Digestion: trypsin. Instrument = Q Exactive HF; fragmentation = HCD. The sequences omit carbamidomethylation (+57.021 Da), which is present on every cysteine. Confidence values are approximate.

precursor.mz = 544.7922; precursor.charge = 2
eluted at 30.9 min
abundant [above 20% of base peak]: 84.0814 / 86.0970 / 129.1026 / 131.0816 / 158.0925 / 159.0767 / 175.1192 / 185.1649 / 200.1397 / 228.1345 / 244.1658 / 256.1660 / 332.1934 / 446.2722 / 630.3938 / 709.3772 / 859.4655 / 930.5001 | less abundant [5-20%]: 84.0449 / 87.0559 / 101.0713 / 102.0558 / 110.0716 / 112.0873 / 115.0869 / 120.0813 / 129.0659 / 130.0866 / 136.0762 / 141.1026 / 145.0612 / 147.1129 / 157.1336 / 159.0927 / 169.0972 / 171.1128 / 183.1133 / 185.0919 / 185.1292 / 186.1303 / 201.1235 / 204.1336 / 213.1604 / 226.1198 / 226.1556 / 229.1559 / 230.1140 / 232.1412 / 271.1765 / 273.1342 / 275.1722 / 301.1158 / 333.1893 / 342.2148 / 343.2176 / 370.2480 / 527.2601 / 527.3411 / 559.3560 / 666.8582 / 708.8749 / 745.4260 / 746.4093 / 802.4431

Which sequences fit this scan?
SAAGGDALLTGR, secure, 99%

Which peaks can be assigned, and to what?
m/z 175.1192: y1
m/z 232.1412: y2
m/z 333.1893: y3
m/z 446.2722: y4
m/z 559.3560: y5
m/z 630.3938: y6
m/z 745.4260: y7
m/z 802.4431: y8
m/z 859.4655: y9
m/z 930.5001: y10
m/z 159.0767: b2
m/z 230.1140: b3
m/z 158.0925: y1-NH3
m/z 131.0816: a2
m/z 101.0713: AG-CO internal
m/z 129.0659: AG internal
m/z 157.1336: AL-CO internal
m/z 185.1292: AL internal
m/z 301.1158: AGGD internal
m/z 86.0970: imm. L/I
m/z 112.0873: imm. R-NH3
m/z 186.1303: AL internal iso1

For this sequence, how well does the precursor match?
The theoretical m/z is 544.7884, which gives an error of +7.0 ppm.

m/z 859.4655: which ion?
m/z 859.4655 is due to y9, that is, the last 9 residues (GGDALLTGR), charge 1+.

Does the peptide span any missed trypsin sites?
None were missed.